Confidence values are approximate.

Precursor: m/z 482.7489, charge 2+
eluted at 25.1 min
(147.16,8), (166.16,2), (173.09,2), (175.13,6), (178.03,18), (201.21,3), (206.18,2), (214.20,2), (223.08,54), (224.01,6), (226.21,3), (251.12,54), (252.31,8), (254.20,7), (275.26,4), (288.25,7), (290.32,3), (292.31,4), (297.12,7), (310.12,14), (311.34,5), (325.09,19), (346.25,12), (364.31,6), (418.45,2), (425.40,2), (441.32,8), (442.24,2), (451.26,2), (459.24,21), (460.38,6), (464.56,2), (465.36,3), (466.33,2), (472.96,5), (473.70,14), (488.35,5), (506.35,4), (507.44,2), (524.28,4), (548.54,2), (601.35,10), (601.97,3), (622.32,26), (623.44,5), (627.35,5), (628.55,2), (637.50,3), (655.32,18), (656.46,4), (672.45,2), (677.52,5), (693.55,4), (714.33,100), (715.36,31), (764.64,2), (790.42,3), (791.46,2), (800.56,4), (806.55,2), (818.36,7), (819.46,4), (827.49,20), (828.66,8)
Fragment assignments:
147.16 y1 +K
310.12 y2 +Y
441.32 y3 +M
714.33 y6 +SSV
827.49 y7 +I
251.12 b2 +HI
524.28 b5 +SSV
655.32 b6 +M
818.36 b7 +Y
506.35 b5-H2O
223.08 a2
790.42 a7
473.70 prec-H2O²⁺
442.24 y3 13C
656.46 b6 13C
715.36 y6 13C
819.46 b7 13C
828.66 y7 13C
Candidate sequences:
1. HISSVMYK [0.99]
Molecular formula: C43H69N11O12S
Error: -1.6 ppm
Protein: Nebulin (Neb, A0A571BF58)
Taxon: Mus musculus
Measured neutral mass: 963.483 Da
Residues whose order the peaks leave open: S3-V5

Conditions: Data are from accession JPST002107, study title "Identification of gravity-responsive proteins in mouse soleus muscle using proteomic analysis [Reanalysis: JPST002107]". The sample under study is from Mus musculus. Proteins were cut into peptides with trypsin. The spectra come from LTQ Orbitrap Elite, and fragmentation was by CID. Fragment masses are of low resolution, good to about 0.5 m/z.